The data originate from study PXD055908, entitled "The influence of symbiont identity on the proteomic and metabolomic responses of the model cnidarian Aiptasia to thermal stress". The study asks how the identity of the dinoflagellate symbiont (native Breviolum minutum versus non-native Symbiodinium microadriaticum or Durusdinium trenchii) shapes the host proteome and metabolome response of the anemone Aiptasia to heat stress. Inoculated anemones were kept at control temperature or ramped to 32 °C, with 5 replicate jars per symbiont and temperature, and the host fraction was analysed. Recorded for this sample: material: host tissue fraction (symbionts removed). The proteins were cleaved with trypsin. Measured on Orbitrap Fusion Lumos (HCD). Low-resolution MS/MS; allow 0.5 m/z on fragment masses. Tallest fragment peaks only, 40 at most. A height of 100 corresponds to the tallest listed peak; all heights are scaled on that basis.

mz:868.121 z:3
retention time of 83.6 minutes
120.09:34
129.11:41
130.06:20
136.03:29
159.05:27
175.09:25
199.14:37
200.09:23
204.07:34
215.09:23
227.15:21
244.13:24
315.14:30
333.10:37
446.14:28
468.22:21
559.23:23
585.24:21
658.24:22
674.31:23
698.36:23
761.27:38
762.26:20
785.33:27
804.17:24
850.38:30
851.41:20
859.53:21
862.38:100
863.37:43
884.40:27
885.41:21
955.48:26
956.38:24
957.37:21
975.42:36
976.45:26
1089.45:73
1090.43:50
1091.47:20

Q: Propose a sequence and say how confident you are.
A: LIDKDLSVAGGDDTLNLTSDLIEGK - very strong

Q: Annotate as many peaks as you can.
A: 199.14 = a2, 204.07 = y2, 227.15 = b2, 315.14 = y3-H2O, 333.10 = y3, 446.14 = y4, 559.23 = y5, 585.24 = b5, 674.31 = y6, 698.36 = b6, 761.27 = y7, 762.26 = y7 iso1, 785.33 = b7, 862.38 = y8, 863.37 = y8 iso1, 884.40 = b8, 955.48 = b9, 975.42 = y9, 976.45 = y9 iso1, 1089.45 = y10, 1090.43 = y10 iso1

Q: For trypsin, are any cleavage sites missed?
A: Cleavage did not occur after K4; the total is 1.

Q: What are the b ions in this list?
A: b2, b5, b6, b7, b8 and b9.

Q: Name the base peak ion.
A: m/z 862.38 is y8: the last 8 residues (TSDLIEGK), charge 1+.